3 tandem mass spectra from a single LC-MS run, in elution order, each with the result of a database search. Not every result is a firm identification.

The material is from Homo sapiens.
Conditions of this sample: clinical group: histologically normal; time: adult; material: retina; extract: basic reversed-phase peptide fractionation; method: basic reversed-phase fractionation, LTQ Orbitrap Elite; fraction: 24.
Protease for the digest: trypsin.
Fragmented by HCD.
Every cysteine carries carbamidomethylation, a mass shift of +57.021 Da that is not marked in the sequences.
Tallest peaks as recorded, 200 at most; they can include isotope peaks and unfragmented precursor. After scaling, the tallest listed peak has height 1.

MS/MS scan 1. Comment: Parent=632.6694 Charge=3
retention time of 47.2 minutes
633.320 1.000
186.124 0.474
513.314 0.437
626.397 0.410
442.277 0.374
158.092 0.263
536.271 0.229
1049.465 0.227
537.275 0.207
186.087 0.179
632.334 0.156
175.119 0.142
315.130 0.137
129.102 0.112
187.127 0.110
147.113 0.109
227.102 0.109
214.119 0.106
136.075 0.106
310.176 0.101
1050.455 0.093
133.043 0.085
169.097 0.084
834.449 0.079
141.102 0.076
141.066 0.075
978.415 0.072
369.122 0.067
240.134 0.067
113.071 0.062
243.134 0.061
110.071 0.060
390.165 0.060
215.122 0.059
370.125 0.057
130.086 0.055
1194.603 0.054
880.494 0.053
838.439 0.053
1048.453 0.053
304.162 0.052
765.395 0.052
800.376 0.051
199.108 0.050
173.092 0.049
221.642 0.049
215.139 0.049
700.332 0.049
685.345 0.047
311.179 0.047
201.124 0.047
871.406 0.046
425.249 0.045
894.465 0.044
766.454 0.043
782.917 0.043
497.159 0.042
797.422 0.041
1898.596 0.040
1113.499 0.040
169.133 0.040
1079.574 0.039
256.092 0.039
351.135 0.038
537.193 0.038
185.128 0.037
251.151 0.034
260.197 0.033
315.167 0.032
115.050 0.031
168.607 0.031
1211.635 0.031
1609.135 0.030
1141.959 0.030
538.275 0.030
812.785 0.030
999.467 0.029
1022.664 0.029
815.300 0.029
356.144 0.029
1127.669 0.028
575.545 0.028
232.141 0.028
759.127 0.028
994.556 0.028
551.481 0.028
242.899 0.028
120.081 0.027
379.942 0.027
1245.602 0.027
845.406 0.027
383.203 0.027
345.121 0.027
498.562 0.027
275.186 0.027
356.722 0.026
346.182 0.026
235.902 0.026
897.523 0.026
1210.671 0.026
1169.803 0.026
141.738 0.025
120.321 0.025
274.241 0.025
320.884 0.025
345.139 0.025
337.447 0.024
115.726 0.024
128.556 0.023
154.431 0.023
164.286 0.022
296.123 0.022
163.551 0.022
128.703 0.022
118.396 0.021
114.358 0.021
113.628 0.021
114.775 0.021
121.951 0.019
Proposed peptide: NAELEKDAQNR[Deamidated]LAPIGR
Assignment confidence: 0.99
Also possible: none
Mods: citrullination on R11 | Molecular formula: C79H134N26O28 | Precursor mass error: +0.1 ppm | Protein's organism: Homo sapiens
Annotated peaks: 158.092 a2 | 175.119 y1 | 186.087 b2 | 221.642 y4^2+ | 232.141 y2 | 315.130 b3 | 315.167 int. KDA | 425.249 y4-17 | 442.277 y4 | 513.314 y5 | 626.397 y6 | 685.345 b6 | 766.454 y7-17 | 782.917 y14-17^2+ | 800.376 b7 | 871.406 b8 | 880.494 y8-17 | 897.523 y8 | 999.467 b9 | 1113.499 b10 | 1194.603 y11-17 | 1211.635 y11

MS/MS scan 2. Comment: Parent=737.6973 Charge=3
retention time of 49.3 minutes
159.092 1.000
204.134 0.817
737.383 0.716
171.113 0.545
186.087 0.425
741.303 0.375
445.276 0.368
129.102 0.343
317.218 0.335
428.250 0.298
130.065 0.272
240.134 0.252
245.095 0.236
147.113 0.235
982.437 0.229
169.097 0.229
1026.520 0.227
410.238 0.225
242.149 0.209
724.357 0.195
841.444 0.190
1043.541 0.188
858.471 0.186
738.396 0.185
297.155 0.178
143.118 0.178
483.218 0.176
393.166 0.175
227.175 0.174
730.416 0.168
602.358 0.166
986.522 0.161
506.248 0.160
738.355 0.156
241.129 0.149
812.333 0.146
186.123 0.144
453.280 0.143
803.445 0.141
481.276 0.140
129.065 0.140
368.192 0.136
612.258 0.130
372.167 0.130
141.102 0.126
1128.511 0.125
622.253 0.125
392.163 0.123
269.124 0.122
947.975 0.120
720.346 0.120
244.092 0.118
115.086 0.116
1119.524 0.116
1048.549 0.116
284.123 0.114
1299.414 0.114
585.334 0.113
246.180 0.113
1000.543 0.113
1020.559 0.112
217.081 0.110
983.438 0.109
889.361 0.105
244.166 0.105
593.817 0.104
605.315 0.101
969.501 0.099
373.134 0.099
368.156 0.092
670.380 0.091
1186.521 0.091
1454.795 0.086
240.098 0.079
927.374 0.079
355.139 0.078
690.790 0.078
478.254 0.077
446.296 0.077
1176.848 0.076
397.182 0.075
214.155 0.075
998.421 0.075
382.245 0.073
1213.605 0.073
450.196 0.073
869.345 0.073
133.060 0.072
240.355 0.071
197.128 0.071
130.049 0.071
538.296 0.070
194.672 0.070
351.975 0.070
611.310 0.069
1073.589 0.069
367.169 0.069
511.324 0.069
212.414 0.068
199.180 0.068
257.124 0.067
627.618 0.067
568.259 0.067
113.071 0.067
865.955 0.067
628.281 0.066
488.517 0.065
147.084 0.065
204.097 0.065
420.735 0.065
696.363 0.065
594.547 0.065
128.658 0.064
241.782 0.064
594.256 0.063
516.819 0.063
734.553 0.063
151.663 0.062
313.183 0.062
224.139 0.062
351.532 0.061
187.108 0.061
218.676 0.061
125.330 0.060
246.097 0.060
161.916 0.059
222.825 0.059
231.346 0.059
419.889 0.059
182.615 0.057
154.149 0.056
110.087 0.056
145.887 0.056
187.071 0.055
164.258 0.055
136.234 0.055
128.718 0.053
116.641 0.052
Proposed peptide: LGAPAAGGEEEWGQQQR[Deamidated]QLGK
Assignment confidence: 0.99
Also possible: none
Mods: citrullination on R17 | Molecular formula: C94H147N29O33 | Precursor mass error: -0.7 ppm | Protein's organism: Homo sapiens
Annotated peaks: 129.065 int. GA | 129.102 y1-18 | 141.102 int. AP-28 | 143.118 a2 | 147.113 y1 | 159.092 imm W | 169.097 int. AP | 171.113 b2 | 186.087 int. GQ | 186.123 y2-18 | 187.071 int. GE | 187.108 y2-17 | 204.134 y2 | 214.155 a3 | 224.139 b3-18 | 240.134 int. APA | 242.149 b3 | 244.092 int. GGE | 257.124 int. QQ | 297.155 int. GAPA | 317.218 y3 | 372.167 int. WGQ | 373.134 int. GGEE | 382.245 a5 | 410.238 b5 | 428.250 y4-17 | 445.276 y4 | 453.280 a6 | 481.276 b6 | 483.218 int. PAAGGE | 538.296 b7 | 585.334 y5-17 | 602.358 y5 | 696.363 a9 | 724.357 b9 | 730.416 y6 | 841.444 y7-17 | 858.471 y7 | 969.501 y8-17 | 982.437 b11 | 983.438 b11 iso1 | 986.522 y8 | 1026.520 y9-17 | 1043.541 y9

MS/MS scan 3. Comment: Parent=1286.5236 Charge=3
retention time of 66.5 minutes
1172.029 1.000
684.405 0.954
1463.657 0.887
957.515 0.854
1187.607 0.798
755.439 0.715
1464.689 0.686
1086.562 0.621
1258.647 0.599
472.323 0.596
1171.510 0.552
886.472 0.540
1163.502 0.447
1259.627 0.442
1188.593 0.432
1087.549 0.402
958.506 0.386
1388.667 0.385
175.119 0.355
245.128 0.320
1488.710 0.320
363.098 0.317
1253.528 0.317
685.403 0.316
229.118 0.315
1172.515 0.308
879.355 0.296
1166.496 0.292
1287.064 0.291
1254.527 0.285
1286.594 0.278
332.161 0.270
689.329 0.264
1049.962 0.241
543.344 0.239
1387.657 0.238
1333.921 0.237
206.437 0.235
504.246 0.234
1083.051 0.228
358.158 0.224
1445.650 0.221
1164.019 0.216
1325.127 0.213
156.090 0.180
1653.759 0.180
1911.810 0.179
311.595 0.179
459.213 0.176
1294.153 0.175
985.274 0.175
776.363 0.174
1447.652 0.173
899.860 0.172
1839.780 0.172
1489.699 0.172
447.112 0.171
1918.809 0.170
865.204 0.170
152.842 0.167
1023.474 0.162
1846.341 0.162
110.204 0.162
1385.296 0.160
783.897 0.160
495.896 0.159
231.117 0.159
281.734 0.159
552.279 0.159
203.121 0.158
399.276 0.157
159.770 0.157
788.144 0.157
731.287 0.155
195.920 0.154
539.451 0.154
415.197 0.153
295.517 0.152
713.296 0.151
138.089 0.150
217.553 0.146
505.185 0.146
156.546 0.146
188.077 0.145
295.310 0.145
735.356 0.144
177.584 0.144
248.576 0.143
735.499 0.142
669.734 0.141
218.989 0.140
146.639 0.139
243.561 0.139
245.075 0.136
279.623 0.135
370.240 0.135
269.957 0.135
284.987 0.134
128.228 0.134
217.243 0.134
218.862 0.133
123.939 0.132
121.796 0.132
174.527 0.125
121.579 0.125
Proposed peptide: IDEPSTPYHSM[Oxidation]MGDDEDACSDTEATEAMAPDILAR
Assignment confidence: 0.50
Also possible: IDEPSTPYHSMM[Oxidation]GDDEDACSDTEATEAMAPDILAR (confidence 0.40)
Positional isomers that this scan does not fully resolve.
Protein's organism: Homo sapiens
Annotated peaks for the first candidate: 175.119 y1 | 229.118 b2 | 358.158 b3 | 363.098 int. CSD | 472.323 y4 | 684.405 y6 | 685.403 y6 iso1 | 755.439 y7 | 886.472 y8 | 957.515 y9 | 1086.562 y10 | 1187.607 y11 | 1258.647 y12 | 1488.710 y14